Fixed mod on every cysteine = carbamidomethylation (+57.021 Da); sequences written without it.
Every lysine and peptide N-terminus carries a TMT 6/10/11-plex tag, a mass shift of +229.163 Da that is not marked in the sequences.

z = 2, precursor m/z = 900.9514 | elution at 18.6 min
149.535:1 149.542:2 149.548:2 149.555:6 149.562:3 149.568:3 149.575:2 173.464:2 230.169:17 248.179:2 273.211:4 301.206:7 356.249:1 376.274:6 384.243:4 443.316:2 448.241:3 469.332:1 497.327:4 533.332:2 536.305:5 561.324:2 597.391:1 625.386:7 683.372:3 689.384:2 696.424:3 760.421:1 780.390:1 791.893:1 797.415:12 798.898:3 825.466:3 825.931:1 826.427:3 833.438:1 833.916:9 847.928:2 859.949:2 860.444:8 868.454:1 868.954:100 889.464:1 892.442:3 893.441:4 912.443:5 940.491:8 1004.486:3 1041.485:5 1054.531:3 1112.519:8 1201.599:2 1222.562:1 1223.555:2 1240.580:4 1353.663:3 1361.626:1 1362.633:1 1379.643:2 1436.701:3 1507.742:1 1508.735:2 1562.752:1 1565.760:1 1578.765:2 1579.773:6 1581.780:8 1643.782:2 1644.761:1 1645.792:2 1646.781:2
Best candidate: AM[Oxidation]LQAEDNFCK
P(correct): 99%
Modified residues: oxidation on M2
Molecular formula: C71[13C]8H127N17[15N]2O24S2
Bonds covered: 10 of 10
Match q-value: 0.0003
Protein match: Dipeptidyl peptidase 3 (CTHT_0009590, G0S0D1)
Precursor neutral mass: 1799.888 Da
Residues the ladder does not order: none
What each peak is:
376.274  y1
536.305  y2
683.372  y3
797.415  y4
912.443  y5
1041.485  y6
1112.519  y7
1240.580  y8
1353.663  y9
301.206  b1
448.241  b2
561.324  b3
689.384  b4
760.421  b5
889.464  b6
1004.486  b7
780.390  y4-NH3
1222.562  y8-H2O
1223.555  y8-NH3
1436.701  y10-CH4SO
384.243  b2-CH4SO
497.327  b3-CH4SO
625.386  b4-CH4SO
696.424  b5-CH4SO
825.466  b6-CH4SO
940.491  b7-CH4SO
1054.531  b8-CH4SO
1201.599  b9-CH4SO
1361.626  b10-CH4SO
273.211  a1
533.332  a3
868.954  precursor-CH4SO^2+
892.442  precursor-NH3^2+
230.169  intact tag
1362.633  b10-CH4SO isotope

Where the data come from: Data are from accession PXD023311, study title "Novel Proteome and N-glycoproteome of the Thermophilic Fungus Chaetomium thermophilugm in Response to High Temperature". Origin (species): Thermochaetoides thermophila. Sample details: strain: CGMCC 3.17990; material: mycelium; medium: CCM medium; time: 3 days growth; temperature: 30, 50 and 55 °C mixed in one TMT set; fraction: 17. The digestion used trypsin. Spectra were recorded on Q Exactive Plus using HCD fragmentation.